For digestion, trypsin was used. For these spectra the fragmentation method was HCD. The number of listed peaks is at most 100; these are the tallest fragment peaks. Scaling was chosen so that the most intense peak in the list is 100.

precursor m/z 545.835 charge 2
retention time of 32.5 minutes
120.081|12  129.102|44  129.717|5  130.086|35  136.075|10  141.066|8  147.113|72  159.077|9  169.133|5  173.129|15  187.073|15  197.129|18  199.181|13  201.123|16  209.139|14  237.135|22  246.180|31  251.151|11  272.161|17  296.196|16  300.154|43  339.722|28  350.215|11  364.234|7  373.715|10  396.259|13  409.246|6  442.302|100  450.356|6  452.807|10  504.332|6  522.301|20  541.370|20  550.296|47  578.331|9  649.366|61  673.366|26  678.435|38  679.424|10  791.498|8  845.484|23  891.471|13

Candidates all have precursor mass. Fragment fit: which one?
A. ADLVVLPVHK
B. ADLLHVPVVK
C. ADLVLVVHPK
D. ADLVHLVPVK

Option B. Counting the matched b and y ions gives 6 for A, 15 for B, 6 for C and 10 for D.

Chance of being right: 99%
Fragment ions:
y1-H2O: 129.102
y1-NH3: 130.086
y1: 147.113
a2: 159.077
int VP-CO: 169.133
b2: 187.073
int VP: 197.129
int HV-CO: 209.139
int HV: 237.135
y2: 246.180
int LH: 251.151
a3: 272.161
int VPV: 296.196
b3: 300.154
y6++: 339.722
int LLH: 364.234
b7++: 373.715
y7++: 396.259
y4: 442.302
y8++: 452.807
a5: 522.301
y5: 541.370
b5: 550.296
b6: 649.366
y6: 678.435
y7: 791.498
b8: 845.484